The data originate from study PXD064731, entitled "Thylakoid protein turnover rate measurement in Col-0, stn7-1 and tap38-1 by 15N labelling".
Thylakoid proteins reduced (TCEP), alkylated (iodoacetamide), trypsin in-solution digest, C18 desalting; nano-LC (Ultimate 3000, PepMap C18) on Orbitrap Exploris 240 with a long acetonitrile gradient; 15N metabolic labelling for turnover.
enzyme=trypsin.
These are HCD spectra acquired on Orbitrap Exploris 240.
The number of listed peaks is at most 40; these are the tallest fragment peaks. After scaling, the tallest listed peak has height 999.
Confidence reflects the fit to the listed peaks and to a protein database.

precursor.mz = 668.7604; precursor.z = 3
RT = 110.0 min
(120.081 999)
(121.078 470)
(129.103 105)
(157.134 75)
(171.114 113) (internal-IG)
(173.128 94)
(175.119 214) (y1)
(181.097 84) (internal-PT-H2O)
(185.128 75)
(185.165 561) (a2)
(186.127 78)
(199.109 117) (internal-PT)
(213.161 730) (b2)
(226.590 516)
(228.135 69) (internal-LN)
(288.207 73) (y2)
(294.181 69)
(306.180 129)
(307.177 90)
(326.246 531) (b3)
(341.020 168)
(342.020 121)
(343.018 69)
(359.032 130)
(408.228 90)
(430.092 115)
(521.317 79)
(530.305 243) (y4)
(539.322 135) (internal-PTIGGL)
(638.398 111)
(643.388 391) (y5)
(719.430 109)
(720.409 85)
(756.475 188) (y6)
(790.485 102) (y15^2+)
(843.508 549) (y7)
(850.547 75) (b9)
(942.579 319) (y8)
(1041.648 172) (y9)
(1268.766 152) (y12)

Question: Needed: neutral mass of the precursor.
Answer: M = (m/z − 1.00728) × 3 = 2003.259 Da.

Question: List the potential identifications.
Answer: VILVPTIGGLVVSILNQLR
Confidence in the match: 99%

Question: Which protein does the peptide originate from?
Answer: Chloride channel protein CLC-e (CLC-E, Q8GX93), residues 129 to 147; it is shared, with other genes numbering 4.

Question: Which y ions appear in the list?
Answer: y1, y2, y4, y5, y6, y7, y8, y9, y12 and y15.

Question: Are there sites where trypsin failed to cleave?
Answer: Zero.